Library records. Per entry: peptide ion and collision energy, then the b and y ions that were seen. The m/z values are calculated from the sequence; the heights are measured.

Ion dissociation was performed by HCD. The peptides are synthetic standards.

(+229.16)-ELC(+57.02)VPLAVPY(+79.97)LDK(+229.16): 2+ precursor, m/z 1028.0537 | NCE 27
359.213 | 120 b1;
376.276 | 559 y1;
472.297 | 120 b2;
491.303 | 60 y2;
604.387 | 20 y3;
632.328 | 290 b3;
731.396 | 999 b4;
828.449 | 20 b5;
847.416 | 20 y4;
941.533 | 150 b6;
944.469 | 799 y5;
1012.570 | 270 b7;
1043.538 | 200 y6;
1111.638 | 569 b8;
1114.575 | 130 y7;
1324.712 | 559 y9;
1423.780 | 50 y10;
1583.811 | 30 y11;
1679.832 | 120 b12;
1696.895 | 30 y12

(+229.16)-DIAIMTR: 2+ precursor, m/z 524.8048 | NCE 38
175.119 | 609 y1;
276.167 | 60 y2;
345.197 | 440 b1;
407.207 | 60 y3;
458.281 | 290 b2;
520.291 | 70 y4;
529.318 | 999 b3;
591.328 | 180 y5;
642.402 | 919 b4;
704.412 | 659 y6;
773.443 | 290 b5;
874.491 | 100 b6

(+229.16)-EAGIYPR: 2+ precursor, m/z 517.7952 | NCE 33
175.119 | 463 y1;
272.172 | 304 y2;
359.213 | 420 b1;
430.250 | 130 b2;
435.235 | 87 y3;
487.271 | 420 b3;
600.355 | 999 b4;
605.341 | 116 y5;
676.378 | 391 y6;
763.419 | 753 b5;
860.472 | 58 b6